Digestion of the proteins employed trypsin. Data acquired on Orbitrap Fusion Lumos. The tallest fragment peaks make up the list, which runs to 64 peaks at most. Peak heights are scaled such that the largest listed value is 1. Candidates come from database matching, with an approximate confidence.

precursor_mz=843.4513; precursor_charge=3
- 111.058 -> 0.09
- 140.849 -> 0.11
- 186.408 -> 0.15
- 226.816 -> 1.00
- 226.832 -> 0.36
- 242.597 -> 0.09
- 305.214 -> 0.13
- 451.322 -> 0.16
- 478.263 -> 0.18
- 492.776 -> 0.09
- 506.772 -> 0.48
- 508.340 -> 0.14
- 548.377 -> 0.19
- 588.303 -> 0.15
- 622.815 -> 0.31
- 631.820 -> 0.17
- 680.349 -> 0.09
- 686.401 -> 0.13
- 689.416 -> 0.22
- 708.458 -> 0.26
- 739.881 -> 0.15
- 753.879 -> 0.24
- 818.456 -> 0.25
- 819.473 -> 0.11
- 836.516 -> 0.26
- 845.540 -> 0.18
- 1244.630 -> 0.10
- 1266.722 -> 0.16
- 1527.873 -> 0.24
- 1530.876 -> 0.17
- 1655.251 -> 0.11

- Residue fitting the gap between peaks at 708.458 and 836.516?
  The peaks are 128.058 apart, matching glutamine (Q) with residue mass 128.059.

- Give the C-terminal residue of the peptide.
  K = lysine.

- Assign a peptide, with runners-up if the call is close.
  [TMTpro]-GVIDEHGYSPFWQSLGK[TMTpro] - 99%

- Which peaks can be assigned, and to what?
  cleaved tag 305.214, y1+ 451.322, b6++ 478.263, b7++ 506.772, y2+ 508.340, b8++ 588.303, b9-H2O++ 622.815, b9++ 631.820, b10++ 680.349, b4+ 689.416, y4+ 708.458, b11++ 753.879, b5+ 818.456, y5+ 836.516, b9-H2O+ 1244.630, y8+ 1266.722

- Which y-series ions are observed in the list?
  y1, y2, y4, y5 and y8.